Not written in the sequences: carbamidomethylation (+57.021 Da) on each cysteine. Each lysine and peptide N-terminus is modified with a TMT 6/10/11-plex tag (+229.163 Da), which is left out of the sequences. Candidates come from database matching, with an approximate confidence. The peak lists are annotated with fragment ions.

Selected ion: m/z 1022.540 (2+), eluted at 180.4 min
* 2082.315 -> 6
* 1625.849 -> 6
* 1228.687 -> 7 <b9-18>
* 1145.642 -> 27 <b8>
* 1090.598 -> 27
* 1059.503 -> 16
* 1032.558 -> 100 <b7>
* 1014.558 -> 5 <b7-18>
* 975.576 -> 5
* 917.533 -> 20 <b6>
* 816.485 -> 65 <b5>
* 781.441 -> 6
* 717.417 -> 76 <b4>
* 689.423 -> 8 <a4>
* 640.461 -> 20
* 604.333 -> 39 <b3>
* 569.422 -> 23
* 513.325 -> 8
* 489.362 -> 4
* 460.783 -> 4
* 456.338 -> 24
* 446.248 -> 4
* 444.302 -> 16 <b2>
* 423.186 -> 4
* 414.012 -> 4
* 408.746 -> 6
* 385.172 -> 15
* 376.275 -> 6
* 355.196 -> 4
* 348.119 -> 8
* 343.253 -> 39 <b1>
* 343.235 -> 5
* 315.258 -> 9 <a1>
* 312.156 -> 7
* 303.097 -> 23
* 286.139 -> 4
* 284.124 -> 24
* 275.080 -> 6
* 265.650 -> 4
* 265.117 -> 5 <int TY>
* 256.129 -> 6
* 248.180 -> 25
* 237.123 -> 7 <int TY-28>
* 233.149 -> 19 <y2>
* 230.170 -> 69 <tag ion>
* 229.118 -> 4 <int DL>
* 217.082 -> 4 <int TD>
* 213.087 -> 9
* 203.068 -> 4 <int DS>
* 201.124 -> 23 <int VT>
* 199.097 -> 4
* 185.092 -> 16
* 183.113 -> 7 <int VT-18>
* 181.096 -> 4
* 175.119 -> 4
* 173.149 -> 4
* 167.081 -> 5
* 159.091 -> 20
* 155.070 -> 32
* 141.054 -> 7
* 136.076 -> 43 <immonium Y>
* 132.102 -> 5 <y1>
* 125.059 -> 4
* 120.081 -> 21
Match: LTCLVTDLTTYDSVTI (very strong)
PTMs: only the fixed ones
Molecular formula: C87[13C]4H151N18[15N]O31S
Monoisotopic mass: 2043.0649 Da
Bond coverage: 10 of 15
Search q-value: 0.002
Termini: one end was not made by the enzyme
Residues the ladder does not order: T9-V14

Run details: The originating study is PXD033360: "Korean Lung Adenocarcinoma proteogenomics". The sample was obtained from Homo sapiens. The digest was prepared with trypsin. Tandem mass spectra were obtained on Q Exactive by means of HCD fragmentation.